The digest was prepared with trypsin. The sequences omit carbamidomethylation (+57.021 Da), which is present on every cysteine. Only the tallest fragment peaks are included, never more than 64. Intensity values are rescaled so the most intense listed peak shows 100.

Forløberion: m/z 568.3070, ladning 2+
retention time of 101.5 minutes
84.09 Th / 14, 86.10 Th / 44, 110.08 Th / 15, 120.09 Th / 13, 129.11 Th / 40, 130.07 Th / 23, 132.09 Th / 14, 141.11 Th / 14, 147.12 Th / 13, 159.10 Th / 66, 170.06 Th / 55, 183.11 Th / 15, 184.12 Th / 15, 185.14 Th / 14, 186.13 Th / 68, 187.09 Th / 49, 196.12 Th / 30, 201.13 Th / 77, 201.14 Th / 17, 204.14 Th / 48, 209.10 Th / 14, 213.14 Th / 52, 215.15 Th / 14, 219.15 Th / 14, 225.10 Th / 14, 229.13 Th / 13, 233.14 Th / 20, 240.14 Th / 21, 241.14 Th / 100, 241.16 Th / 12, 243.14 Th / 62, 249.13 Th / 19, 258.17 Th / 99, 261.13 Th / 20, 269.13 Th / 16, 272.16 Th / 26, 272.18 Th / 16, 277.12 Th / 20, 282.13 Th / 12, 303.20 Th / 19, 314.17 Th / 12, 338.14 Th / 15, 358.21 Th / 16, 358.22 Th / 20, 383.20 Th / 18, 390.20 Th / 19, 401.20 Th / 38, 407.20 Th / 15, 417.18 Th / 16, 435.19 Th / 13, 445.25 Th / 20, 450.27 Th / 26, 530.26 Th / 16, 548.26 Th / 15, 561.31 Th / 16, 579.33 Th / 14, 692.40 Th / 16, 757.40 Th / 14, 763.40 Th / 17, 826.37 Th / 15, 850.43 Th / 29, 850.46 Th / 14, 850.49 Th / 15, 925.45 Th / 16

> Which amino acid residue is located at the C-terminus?
K, that is, lysine.

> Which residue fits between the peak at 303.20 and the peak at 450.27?
For a gap of 147.07, the match is phenylalanine (F), with residue mass 147.07.

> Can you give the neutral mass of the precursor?
The neutral mass is 1134.599 Da, from (m/z − 1.00728) × 2.

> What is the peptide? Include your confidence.
WVSAIEFVGK
Confidence: almost certain

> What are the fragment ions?
| m/z | ion |
|---|---|
| 258.17 | a2 |
| 204.14 | y2 |
| 450.27 | y4 |
| 303.20 | y3 |
| 561.31 | y5-H2O |
| 692.40 | y6 |
| 850.46 | y8 |

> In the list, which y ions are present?
y2, y3, y4, y6 and y8.

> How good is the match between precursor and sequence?
Using the theoretical m/z of 568.3109, one obtains an error of -6.9 ppm.

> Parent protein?
IceA1 (iceA1, Q8VQ95, Helicobacter pylori), residues 23 to 32.